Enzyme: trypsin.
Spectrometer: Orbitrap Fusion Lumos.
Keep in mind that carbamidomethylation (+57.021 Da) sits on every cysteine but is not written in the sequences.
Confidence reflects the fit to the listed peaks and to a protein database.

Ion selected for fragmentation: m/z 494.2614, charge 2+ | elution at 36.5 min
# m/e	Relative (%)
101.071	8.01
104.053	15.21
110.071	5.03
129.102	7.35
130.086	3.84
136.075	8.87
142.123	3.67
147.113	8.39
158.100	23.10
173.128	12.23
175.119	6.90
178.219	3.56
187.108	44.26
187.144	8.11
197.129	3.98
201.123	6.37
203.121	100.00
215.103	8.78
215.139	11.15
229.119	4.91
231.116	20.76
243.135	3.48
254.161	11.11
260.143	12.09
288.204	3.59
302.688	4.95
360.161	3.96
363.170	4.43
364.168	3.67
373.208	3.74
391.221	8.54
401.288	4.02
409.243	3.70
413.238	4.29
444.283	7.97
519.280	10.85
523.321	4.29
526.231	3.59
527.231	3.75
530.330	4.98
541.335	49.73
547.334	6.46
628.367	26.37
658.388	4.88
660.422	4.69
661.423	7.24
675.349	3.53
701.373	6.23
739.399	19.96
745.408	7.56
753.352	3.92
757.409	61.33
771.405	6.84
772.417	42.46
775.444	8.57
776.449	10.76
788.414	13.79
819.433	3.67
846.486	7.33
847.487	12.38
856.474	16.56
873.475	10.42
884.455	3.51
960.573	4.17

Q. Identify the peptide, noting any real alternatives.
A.
1) MVESPPSLK (confidence 99%)

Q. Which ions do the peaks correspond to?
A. 104.053 imm M; 129.102 y1-H2O; 130.086 y1-NH3; 147.113 y1; 173.128 SL-CO internal; 201.123 SL internal; 203.121 a2; 229.119 VE internal; 231.116 b2; 360.161 b3; 444.283 y4; 523.321 y5-H2O; 526.231 b5-H2O; 541.335 y5; 628.367 y6; 739.399 y7-H2O; 757.409 y7; 856.474 y8

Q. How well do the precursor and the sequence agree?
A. Theoretical m/z = 494.2626, thus error = -2.4 ppm.

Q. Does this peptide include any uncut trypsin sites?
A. No, none.